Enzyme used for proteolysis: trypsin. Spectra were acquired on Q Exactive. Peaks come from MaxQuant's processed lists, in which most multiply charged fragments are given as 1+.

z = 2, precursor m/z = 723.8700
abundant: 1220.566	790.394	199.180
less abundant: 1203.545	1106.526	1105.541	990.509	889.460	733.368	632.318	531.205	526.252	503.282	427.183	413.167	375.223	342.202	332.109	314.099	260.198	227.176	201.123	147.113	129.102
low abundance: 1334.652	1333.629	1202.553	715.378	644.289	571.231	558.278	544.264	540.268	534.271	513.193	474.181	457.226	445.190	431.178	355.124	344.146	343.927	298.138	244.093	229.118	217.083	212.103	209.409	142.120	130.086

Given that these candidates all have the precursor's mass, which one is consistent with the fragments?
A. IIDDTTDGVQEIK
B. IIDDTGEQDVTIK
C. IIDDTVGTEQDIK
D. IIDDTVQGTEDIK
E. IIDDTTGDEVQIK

Which one? C, IIDDTVGTEQDIK. Matched fragment ions of the b and y series: 11 for A, 11 for B, 15 for C, 13 for D and 11 for E.

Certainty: 0.99
Peaks accounted for: 199.18 -> a2, 1220.57 -> y11, 790.39 -> y7, 889.46 -> y8, 227.18 -> b2, 990.51 -> y9, 332.11 -> internal DDT, 1105.54 -> y10, 342.20 -> b3, 260.20 -> y2, 147.11 -> y1, 314.10 -> internal DDT-H2O, 733.37 -> y6, 503.28 -> y4, 632.32 -> y5, 201.12 -> internal TV, 129.10 -> y1-H2O, 375.22 -> y3, 1203.55 -> y11-NH3, 431.18 -> internal DDTV, 445.19 -> internal IDDT, 344.15 -> internal IDD, 130.09 -> y1-NH3, 544.26 -> y10-H2O++, 1202.55 -> y11-H2O, 457.23 -> b4, 540.27 -> b5-H2O, 229.12 -> internal ID, 558.28 -> b5, 474.18 -> internal TEQD, 244.09 -> internal QD, 217.08 -> internal DT